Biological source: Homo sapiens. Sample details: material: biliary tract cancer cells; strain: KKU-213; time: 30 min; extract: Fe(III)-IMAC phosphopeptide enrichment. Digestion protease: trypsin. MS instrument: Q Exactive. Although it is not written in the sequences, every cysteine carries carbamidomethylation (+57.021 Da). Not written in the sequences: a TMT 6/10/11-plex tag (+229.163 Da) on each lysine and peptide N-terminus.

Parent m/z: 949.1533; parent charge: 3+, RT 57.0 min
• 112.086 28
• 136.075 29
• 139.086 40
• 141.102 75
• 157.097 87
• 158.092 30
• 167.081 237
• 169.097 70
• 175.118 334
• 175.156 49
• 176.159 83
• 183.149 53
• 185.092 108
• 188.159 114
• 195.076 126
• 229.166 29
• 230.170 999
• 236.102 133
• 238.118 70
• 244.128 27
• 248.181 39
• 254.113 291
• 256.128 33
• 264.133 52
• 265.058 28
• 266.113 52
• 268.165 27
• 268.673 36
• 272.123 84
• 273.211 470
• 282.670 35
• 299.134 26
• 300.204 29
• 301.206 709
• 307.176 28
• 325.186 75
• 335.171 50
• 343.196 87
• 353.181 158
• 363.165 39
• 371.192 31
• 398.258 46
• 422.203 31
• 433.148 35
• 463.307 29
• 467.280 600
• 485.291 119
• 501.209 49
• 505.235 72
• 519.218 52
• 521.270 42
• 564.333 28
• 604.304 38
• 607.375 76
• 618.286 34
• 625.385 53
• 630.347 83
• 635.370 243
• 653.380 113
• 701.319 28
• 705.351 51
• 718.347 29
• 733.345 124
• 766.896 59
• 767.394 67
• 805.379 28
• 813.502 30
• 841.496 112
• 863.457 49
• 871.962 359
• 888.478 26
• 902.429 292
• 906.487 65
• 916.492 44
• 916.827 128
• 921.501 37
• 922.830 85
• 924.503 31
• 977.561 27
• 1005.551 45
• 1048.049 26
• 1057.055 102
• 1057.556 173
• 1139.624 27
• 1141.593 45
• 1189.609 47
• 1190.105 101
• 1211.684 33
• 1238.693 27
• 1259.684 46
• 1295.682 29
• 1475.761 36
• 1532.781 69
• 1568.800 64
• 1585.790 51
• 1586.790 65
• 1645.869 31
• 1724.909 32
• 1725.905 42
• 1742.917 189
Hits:
1) APS[Phospho]PAPSSVPLGSEKPSNVSQDR (prob. 98%)
Mods: phosphorylation on S3
Theoretical neutral mass: 2844.4424 Da
Precursor error: -1.5 ppm
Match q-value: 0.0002
Protein: Ankyrin repeat domain-containing protein 17 (ANKRD17, O75179)
Location: 2399-2421
Residues whose order the peaks leave open: S3-A5, P6-S8, S13-E14, S20-D22
Interpreted peaks: 175.118 -> y1 | 505.235 -> y4 | 604.304 -> y5 | 718.347 -> y6 | 805.379 -> y7 | 902.429 -> y8 | 1259.684 -> y9 | 630.347 -> y9++ | 1475.761 -> y11 | 1532.781 -> y12 | 766.896 -> y12++ | 1645.869 -> y13 | 1742.917 -> y14 | 871.962 -> y14++ | 921.501 -> y15++ | 1057.055 -> y18++ | 301.206 -> b1 | 398.258 -> b2 | 733.345 -> b5 | 158.092 -> y1-NH3 | 701.319 -> y6-NH3 | 1724.909 -> y14-H2O | 1725.905 -> y14-NH3 | 863.457 -> y14-NH3++ | 1048.049 -> y18-H2O++ | 467.280 -> b3-H3PO4 | 564.333 -> b4-H3PO4 | 635.370 -> b5-H3PO4 | 906.487 -> b8-H3PO4 | 1005.551 -> b9-H3PO4 | 273.211 -> a1 | 705.351 -> a5 | 916.492 -> precursor-H3PO4+++ | 141.102 -> internal-PA-CO | 157.097 -> internal-PS-CO | 167.081 -> internal-PS-H2O | 169.097 -> internal-PA | 185.092 -> internal-PS | 238.118 -> internal-APS-H2O | 254.113 -> internal-PSS-H2O | 256.128 -> internal-APS | 265.058 -> internal-PS[Phospho] | 268.165 -> internal-PLG | 272.123 -> internal-PSS | 299.134 -> internal-PSN | 353.181 -> internal-PAPS | 371.192 -> internal-PSSV | 433.148 -> internal-PS[Phospho]PA | 841.496 -> internal-PLGSEK | 112.086 -> immonium R-NH3 | 230.170 -> intact tag | 767.394 -> y12++ M+1 | 916.827 -> precursor-H3PO4+++ M+1 | 1057.556 -> y18++ M+1